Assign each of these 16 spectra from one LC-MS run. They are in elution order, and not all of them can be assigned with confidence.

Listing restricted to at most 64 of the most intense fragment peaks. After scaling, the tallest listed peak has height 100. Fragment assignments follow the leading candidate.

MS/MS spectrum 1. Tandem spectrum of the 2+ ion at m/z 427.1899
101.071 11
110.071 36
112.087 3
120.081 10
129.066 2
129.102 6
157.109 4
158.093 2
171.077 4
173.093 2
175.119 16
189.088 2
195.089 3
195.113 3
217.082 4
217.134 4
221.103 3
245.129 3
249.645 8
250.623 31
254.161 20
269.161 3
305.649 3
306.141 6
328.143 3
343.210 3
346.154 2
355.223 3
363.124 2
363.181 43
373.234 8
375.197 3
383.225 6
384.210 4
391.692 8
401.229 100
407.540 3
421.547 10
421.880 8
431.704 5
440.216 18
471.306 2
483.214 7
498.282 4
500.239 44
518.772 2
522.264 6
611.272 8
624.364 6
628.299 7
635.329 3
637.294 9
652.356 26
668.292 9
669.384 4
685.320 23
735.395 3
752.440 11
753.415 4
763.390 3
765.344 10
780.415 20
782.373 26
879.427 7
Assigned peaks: y1 +R 175.12, y3 +AE 375.20, y4 +F 522.26, y5 +D 637.29, b2 +TD 217.08, y1-H2O 157.11, y1-NH3 158.09, a2 189.09, Imm-R-NH3 112.09, Imm-F 120.08
Best hit: TDDFAER
Certainty: moderate, 65%

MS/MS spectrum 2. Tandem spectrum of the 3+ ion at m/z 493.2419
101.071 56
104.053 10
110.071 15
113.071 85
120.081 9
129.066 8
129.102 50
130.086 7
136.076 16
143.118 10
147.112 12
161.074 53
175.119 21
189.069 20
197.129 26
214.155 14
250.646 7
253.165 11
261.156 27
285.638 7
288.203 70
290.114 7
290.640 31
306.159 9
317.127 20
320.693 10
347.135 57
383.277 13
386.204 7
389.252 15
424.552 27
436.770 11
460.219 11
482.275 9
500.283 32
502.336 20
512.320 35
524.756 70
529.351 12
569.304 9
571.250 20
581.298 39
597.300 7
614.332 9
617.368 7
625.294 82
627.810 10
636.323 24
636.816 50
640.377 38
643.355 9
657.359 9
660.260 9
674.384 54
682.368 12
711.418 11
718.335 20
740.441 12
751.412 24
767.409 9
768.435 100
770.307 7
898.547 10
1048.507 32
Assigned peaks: y1 +K 147.11, y2 +N 261.16, y3 +K 389.25, y4 +L 502.34, y5 +D 617.37, y6 +G 674.38, y10 1048.51, y10++ 524.76, y11++ +L 581.30, b2 +GM 189.07, b3 +Q 317.13, y1-H2O 129.10, y1-NH3 130.09, y6-NH3 657.36, y12-H2O++ 636.32, y12-NH3++ 636.82, a2 161.07, Imm-Q 101.07, Imm-M 104.05, Imm-Y 136.08
Best hit: GMQLGN(-17.03)GYGDLKNK
Certainty: moderate, 70%

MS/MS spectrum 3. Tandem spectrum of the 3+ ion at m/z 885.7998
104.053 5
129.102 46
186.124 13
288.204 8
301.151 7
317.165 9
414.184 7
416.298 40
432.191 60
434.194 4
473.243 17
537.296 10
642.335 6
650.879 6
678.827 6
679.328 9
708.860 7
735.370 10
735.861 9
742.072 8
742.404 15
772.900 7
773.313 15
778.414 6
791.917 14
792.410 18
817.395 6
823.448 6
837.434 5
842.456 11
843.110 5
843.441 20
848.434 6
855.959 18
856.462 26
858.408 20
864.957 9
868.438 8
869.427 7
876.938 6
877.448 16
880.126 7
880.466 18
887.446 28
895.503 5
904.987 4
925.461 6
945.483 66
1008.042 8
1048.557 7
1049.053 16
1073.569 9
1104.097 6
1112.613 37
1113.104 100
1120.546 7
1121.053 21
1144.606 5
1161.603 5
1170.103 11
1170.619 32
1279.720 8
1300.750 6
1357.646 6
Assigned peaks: y3 +LRK 416.30, y7 848.43, y8 +P 945.48, y8++ 473.24, y9 +K 1073.57, y9++ 537.30, y19++ 1112.61, y20++ +D 1170.10, b3 +MGK 317.17, b4 +D 432.19, b6 +PI 642.34, b12++ 678.83, b13++ +L 735.37, b14++ +I 791.92, b15++ +K 855.96, b20++ 1120.55, y1-H2O 129.10, y19-NH3++ 1104.10, y20-NH3++ 1161.60, b4-H2O 414.18, prec-NH3+++ 880.13, GKD internal 301.15, Imm-M 104.05, b12++ iso1 679.33, b15++ iso1 856.46, prec-NH3+++ iso1 880.47
Best hit: MGKDPITC(+71.04)RPADLIKPGMEDLRK
Certainty: very low, 35%

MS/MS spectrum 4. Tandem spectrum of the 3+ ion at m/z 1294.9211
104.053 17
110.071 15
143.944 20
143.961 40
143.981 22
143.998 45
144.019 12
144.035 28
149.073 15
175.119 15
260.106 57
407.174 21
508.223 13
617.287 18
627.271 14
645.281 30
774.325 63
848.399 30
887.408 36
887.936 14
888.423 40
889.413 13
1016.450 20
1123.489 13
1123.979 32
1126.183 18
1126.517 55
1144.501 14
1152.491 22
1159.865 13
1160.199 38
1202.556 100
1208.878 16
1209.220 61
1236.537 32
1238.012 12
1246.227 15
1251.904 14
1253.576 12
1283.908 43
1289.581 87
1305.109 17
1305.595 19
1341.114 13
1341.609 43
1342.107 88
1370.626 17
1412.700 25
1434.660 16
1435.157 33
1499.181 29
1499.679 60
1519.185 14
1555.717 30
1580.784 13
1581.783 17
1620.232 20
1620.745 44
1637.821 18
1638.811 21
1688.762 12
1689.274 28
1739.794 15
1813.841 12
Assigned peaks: no assignments
Best hit: no peptide assigned

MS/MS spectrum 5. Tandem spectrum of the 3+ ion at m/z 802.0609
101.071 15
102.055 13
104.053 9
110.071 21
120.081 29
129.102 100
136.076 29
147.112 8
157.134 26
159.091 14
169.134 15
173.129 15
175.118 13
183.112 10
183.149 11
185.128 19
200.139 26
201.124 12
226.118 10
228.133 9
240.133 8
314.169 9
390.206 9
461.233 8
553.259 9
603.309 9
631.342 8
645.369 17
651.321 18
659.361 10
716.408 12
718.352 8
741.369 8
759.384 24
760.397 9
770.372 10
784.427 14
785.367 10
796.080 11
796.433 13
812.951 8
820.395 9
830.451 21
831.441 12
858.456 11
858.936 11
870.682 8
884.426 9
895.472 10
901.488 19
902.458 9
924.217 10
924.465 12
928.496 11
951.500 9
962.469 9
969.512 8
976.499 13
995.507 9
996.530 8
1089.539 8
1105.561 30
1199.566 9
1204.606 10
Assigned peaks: y1 +R 175.12, y4 +GSA 390.21, y7 +AAI 645.37, y8 +A 716.41, y9 +N 830.45, y10 +A 901.49, y12 +GF 1105.56, b2 +LA 185.13, b9 770.37, a2 157.13, Imm-E 102.06, Imm-F 120.08, Imm-W 159.09
Best hit: LAGNGTNAAWN(+0.98)EVGFANAAAIGSAR
Certainty: low, 50%
Alternatives: LAGN(+0.98)GTNAAWNEVGFANAAAIGSAR (very low, 25%); LAGNGTN(+0.98)AAWNEVGFANAAAIGSAR (very low, 5%)

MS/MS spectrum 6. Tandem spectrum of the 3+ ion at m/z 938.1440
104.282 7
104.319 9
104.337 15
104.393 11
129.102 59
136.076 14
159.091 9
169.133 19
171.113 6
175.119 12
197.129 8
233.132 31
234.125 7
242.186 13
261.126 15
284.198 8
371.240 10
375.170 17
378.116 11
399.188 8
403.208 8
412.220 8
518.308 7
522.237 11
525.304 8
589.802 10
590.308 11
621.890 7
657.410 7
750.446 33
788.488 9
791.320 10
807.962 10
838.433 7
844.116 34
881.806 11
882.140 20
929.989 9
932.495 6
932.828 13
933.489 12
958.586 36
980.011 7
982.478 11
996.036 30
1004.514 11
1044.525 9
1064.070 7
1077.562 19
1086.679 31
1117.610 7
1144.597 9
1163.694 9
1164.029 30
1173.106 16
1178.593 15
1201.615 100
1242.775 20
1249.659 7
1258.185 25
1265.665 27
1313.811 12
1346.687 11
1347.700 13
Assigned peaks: y1 +R 175.12, y6 838.43, y8 +GS 982.48, y10 +PV 1178.59, y10++ 589.80, y11 +A 1249.66, y12 +P 1346.69, b8 933.49, b9 +A 1004.51, b10 +I 1117.61, Imm-Y 136.08, y10++ iso1 590.31, y12 iso1 1347.70
Best hit: QRLSDLGYAIYDAPAPVGSYVQC(+71.04)VR
Certainty: very low, 35%

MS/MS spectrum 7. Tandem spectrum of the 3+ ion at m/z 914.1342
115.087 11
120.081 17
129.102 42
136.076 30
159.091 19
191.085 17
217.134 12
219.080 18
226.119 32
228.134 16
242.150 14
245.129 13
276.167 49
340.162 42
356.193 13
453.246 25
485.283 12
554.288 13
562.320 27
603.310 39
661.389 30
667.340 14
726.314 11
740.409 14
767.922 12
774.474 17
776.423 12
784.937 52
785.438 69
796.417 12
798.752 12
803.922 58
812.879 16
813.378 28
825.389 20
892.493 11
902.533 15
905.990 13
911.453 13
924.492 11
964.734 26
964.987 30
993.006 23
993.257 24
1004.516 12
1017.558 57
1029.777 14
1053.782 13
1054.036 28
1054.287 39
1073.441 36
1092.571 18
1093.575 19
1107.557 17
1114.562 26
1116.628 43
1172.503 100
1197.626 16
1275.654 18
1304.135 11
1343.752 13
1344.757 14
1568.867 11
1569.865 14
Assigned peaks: y5 562.32, y6 +V 661.39, y7 +I 774.47, y8 +Q 902.53, y9 +D 1017.56, y10 +V 1116.63, y12 +NL 1343.75, y14 +PQ 1568.87, y14++ 784.94, b2 +SM 219.08, b9 1073.44, b10 +V 1172.50, b14++ 812.88, y1-H2O 129.10, y14-NH3++ 776.42, a2 191.09, PQN internal 340.16, QNL internal 356.19, QVPQ internal 453.25, PQNLVD internal 667.34, Imm-F 120.08, y14++ iso1 785.44, b14++ iso1 813.38, y12 iso1 1344.76, y14 iso1 1569.87
Best hit: SMEPSHFEQVPQNLVDQIVSEKAK
Certainty: high, 90%
Molecular formula: C119H190N32O40S | Theoretical neutral mass: 2739.3538 Da

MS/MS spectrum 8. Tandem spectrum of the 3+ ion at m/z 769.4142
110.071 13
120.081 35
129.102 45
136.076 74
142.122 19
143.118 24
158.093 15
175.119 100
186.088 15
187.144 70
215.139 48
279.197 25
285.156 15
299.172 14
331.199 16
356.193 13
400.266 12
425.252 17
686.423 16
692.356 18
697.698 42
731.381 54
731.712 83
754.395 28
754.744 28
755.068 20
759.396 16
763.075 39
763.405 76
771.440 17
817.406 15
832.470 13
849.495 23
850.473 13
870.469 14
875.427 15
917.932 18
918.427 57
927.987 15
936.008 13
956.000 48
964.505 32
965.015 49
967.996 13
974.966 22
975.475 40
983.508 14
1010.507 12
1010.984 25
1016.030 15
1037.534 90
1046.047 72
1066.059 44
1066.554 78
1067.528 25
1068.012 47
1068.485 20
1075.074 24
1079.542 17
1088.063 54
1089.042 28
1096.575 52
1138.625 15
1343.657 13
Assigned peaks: y1 +R 175.12, y4++ +LLR 279.20, y5 +E 686.42, y6 +Y 849.50, y6++ 425.25, y14++ 936.01, y15++ +G 964.51, y16++ +Y 1046.05, y16+++ 697.70, y17++ +T 1096.58, y17+++ 731.38, b2 +IT 215.14, b11 1343.66, b17++ 1066.06, y1-NH3 158.09, y6-NH3 832.47, y13-NH3++ 870.47, y15-NH3++ 956.00, y16-NH3++ 1037.53, y17-NH3++ 1088.06, a2 187.14, prec-H2O+++ 763.08, prec-NH3+++ 763.41, Imm-F 120.08, Imm-Y 136.08, y17+++ iso1 731.71, y15++ iso1 965.02, b17++ iso1 1066.55
Best hit: ITYGNSERFFQIYELLRR with an M+1 precursor
Certainty: very high, 99%
Molecular formula: C106H161N29O29 | Theoretical neutral mass: 2304.2015 Da

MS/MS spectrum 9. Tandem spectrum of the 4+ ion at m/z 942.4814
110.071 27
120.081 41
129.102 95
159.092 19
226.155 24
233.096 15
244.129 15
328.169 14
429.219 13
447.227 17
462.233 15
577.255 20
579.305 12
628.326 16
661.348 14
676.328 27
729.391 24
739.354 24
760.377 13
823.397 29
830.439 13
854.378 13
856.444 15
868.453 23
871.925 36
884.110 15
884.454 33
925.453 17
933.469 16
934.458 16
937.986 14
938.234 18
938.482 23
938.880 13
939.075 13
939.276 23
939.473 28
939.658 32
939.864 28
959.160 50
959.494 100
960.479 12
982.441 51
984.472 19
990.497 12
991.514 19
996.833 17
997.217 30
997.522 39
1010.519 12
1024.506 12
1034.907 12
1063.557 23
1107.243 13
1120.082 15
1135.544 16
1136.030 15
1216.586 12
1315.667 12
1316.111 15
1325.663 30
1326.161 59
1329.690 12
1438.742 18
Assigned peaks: no assignments
Best hit: no peptide assigned

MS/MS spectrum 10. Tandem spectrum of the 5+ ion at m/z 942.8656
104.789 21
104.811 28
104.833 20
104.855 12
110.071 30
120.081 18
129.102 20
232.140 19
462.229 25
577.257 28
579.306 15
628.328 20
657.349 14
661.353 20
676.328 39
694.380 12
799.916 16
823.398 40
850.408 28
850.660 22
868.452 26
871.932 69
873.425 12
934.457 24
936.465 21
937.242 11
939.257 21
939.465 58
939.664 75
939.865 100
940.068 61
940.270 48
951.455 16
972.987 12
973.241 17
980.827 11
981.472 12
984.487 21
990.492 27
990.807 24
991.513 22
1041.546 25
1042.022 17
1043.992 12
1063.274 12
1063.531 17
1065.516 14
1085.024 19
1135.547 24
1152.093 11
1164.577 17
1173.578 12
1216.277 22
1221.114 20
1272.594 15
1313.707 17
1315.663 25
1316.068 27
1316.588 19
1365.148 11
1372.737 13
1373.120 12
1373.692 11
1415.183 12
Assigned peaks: no assignments
Best hit: unassigned

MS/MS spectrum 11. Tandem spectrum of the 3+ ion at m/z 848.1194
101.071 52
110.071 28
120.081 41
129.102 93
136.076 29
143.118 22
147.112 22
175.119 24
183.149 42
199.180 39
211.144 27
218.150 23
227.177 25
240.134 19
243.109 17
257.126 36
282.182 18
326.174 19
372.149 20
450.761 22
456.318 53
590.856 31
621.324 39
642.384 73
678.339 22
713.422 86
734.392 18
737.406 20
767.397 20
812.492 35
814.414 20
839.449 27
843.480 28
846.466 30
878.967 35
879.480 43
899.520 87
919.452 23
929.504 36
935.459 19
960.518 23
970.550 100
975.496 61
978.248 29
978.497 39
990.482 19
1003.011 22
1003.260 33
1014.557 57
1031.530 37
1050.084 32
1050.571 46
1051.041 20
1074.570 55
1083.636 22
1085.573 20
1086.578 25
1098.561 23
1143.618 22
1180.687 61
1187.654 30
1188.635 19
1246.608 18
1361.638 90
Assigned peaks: y1 +K 147.11, y4 +PIV 456.32, y7 +MMQ 846.47, y8 +E 975.50, y9 +V 1074.57, y10 +L 1187.65, y18++ 1050.57, b2 +NQ 243.11, b13++ 734.39, y1-H2O 129.10, b15-H2O++ 839.45, Imm-Q 101.07
Best hit: NQQAKLMGVQQQLVEMMQPIVK with an M+1 precursor
Certainty: high, 90%
Molecular formula: C109H189N31O32S3 | Theoretical neutral mass: 2540.3277 Da

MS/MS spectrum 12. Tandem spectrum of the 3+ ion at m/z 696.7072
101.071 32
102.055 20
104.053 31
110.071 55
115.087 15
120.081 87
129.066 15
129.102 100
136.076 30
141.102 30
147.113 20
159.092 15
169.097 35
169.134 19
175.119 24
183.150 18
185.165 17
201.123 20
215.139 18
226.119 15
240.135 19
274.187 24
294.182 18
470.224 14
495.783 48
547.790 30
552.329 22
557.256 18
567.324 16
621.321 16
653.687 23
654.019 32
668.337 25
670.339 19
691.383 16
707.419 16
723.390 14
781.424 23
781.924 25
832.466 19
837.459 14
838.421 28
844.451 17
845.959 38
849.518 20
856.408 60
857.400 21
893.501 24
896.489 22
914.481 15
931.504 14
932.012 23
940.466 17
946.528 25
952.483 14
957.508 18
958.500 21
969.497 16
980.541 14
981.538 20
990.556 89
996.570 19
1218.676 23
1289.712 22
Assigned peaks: y1 +K 147.11, y2 +F 294.18, y5 +WKV 707.42, y6 +W 893.50, y7 +P 990.56, y7++ 495.78, y8++ +L 552.33, y9 +D 1218.68, y10 +A 1289.71, y16++ 931.50, y17+++ +P 653.69, b2 +GA 129.07, b3 +P 226.12, y1-H2O 129.10, a2 101.07, APA internal 240.14, PAATE internal 470.22, PAATES internal 557.26, PWWKVF internal 844.45, Imm-E 102.06, Imm-F 120.08, Imm-W 159.09, y17+++ iso1 654.02, y16++ iso1 932.01
Best hit: GAPAATESIADLPWWKVFK with an M+1 precursor
Certainty: very high, 99%
Molecular formula: C100H147N23O26 | Theoretical neutral mass: 2086.0888 Da

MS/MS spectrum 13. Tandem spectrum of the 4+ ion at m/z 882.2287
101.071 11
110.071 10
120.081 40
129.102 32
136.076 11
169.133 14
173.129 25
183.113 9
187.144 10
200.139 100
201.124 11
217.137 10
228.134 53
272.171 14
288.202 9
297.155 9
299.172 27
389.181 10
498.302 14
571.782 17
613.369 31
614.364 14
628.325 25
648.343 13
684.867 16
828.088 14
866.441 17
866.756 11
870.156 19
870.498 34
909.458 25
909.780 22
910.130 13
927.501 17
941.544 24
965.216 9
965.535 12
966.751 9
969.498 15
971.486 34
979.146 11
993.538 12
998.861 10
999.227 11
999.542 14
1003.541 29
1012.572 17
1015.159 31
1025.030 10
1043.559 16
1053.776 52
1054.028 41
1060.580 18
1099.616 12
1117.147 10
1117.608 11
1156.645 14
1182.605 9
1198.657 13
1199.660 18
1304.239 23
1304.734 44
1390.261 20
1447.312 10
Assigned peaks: y2 +IR 288.20, y5 +PVE 613.37, y8 +GTV 870.50, y9 +A 941.54, y10 +A 1012.57, y11 +W 1198.66, y18++ 993.54, y20++ +LV 1099.62, y24++ 1304.24, y26++ +GD 1390.26, b2 +NI 228.13, b3 +A 299.17, y4-H2O 498.30, y17-NH3++ 927.50, a2 200.14, PAQ internal 297.16, Imm-Q 101.07, Imm-F 120.08, y11 iso1 1199.66, y24++ iso1 1304.73
Best hit: NIASFTIGDPAQLLVN(+0.98)MKEKGVWAAGTVPVEIR
Certainty: moderate, 75%

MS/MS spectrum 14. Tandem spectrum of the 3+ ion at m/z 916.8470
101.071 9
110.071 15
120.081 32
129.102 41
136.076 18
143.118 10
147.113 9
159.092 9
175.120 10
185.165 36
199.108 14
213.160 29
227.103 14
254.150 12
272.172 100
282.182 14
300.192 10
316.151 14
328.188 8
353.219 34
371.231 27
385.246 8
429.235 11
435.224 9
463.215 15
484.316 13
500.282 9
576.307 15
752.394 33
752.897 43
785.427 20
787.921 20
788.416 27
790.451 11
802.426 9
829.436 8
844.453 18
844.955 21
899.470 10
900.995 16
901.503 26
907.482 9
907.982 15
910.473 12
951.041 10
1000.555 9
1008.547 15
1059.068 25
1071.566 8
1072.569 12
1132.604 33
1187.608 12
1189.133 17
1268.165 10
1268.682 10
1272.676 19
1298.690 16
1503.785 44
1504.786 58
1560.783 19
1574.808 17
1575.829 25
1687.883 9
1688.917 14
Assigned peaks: y1 +K 147.11, y13 1503.79, y13++ 752.39, y14 +A 1574.81, y14++ 787.92, y15 +I 1687.88, y15++ 844.45, y16++ +I 901.00, b2 +VL 213.16, b3 +S 300.19, b4 +A 371.23, b5 +I 484.32, y1-H2O 129.10, b3-H2O 282.18, b4-H2O 353.22, b8-H2O 829.44, a2 185.17, TDV internal 316.15, DVI internal 328.19, LSAI internal 385.25, TDVI internal 429.24, Imm-Q 101.07, Imm-F 120.08, Imm-Y 136.08, y13++ iso1 752.90, y14++ iso1 788.42, y15++ iso1 844.96, y16++ iso1 901.50, y13 iso1 1504.79
Best hit: VLSAIFTDVIIAPEYDAEARAILQK with an M+2 precursor
Certainty: low, 40%
Alternatives: VLSAIFTDVIIAPEYDAEARALLQK with an M+2 precursor (low, 40%); VLSAIFTDVIIAPEYDAEARAILQ(+0.98)K with an M+1 precursor (very low, 10%)

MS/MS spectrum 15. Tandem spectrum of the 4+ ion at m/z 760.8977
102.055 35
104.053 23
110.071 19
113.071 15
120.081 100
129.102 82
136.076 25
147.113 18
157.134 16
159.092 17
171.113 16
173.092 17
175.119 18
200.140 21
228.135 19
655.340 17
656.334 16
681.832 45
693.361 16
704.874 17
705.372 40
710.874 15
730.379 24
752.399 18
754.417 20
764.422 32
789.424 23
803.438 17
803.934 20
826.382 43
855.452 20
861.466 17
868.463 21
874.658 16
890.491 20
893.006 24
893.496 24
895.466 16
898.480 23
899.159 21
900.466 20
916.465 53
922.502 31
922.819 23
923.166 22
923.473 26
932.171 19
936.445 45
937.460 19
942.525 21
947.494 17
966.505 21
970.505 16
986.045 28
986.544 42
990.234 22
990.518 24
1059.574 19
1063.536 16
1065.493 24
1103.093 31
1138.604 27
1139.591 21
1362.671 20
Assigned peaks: y1 +R 175.12, y7 916.47, y16++ 942.53, y17++ +S 986.05, y18++ +F 1059.57, y19++ +S 1103.09, y20++ +A 1138.60, a1 102.06, a2 173.09, Imm-F 120.08, Imm-W 159.09, y17++ iso1 986.54
Best hit: EAPTAFFASFSDLQSALKVLPENSKWR with an M+1 precursor
Certainty: high, 90%
Molecular formula: C140H211N35O41 | Theoretical neutral mass: 3038.5502 Da

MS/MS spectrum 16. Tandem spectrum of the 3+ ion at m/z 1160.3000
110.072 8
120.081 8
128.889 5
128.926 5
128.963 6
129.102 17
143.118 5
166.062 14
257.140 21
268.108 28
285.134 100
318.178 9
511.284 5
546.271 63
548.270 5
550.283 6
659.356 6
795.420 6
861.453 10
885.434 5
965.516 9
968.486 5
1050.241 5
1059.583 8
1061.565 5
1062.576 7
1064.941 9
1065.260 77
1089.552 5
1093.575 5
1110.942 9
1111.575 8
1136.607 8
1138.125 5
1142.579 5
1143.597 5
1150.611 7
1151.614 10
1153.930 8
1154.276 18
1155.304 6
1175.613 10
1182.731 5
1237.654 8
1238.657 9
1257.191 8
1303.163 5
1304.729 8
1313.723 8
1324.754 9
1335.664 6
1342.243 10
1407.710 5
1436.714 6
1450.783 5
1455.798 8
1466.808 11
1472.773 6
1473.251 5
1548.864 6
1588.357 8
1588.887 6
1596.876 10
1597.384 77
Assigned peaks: y4 318.18, y6 +PM 546.27, y7 +L 659.36, y9 +TT 861.45, y11 +SL 1061.57, y12 +N 1175.61, y14 +FK 1450.78, y21++ 1136.61, y23++ +LK 1257.19, y24++ +I 1313.72, y25++ +G 1342.24, y27++ +NL 1455.80, y29++ +SV 1548.86, y30++ +P 1597.38, y30+++ 1065.26, y31+++ +H 1110.94, b2 +FH 285.13, b7 795.42, b9 +GI 965.52, b26++ 1466.81, y1-H2O 129.10, y24-H2O++ 1304.73, y30-H2O++ 1588.36, y30-NH3++ 1588.89, b5-H2O 550.28, a2 257.14, prec-NH3+++ 1154.28, Imm-H 110.07, Imm-F 120.08, y11 iso1 1062.58
Best hit: FHPSVNLGILKFLGFEQ(+0.98)VFKNSLTTLPMGGGK with an M+1 precursor
Certainty: high, 85%
Molecular formula: C163H253N39O43S | Theoretical neutral mass: 3476.8530 Da

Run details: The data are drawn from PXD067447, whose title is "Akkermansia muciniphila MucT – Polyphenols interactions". The biological source of the sample is Akkermansia muciniphila ATCC BAA-835. Sample details: strain: MucT (ATCC BAA-835); material: cells; medium: basal medium; treatment: vehicle control; time: 12 h. Digestion of the proteins employed trypsin. Acquisition details: instrument Orbitrap Exploris 480, fragmentation HCD.